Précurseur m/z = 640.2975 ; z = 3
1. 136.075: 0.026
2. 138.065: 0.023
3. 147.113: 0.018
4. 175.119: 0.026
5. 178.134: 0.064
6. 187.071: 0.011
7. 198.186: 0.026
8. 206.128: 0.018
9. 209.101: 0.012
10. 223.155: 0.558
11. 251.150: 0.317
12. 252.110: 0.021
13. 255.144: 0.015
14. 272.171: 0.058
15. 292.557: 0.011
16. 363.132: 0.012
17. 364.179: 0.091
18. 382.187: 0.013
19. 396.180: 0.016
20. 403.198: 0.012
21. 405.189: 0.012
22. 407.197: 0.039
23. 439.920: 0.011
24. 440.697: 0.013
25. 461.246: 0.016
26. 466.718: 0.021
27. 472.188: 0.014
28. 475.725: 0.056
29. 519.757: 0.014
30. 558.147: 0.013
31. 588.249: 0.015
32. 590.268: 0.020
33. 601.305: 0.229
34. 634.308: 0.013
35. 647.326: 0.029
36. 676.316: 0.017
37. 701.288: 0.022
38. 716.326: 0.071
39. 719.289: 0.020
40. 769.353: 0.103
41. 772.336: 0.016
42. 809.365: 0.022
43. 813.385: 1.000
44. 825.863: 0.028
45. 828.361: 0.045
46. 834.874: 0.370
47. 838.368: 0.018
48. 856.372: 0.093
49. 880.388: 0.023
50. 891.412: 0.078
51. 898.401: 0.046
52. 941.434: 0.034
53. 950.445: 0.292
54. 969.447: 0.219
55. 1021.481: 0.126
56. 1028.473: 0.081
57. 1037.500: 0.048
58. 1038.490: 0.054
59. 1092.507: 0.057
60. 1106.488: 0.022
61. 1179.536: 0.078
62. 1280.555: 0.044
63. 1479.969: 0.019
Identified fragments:
175.119	y1
272.171	y2
601.305	y6
716.326	y7
813.385	y8
407.197	y8++
950.445	y9
475.725	y9++
1021.481	y10
1092.507	y11
1179.536	y12
676.316	y14++
769.353	y16++
834.874	y17++
891.412	y18++
251.150	b2
382.187	b3
898.401	b9
969.447	b10
1106.488	b11
255.144	y2-NH3
466.718	y9-H2O++
825.863	y17-H2O++
364.179	b3-H2O
809.365	b8-H2O
405.189	b8-H2O++
880.388	b9-H2O
440.697	b9-H2O++
223.155	a2
187.071	internal GE
209.101	internal AH
Candidate sequences:
1. HIMGEATSAAHPDGSANPR (confidence 99%)
Mods: none; Formula: C78H123N27O28S; Mass error: -2.3 ppm; Species: Sordaria macrospora; Observed mass: 1917.871 Da; Order taken from the database: G4-E5, A6-T7, G14-N17

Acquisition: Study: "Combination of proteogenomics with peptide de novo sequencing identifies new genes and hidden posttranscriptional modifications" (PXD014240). Origin (species): Sordaria macrospora. The protein sample was treated with trypsin for digestion.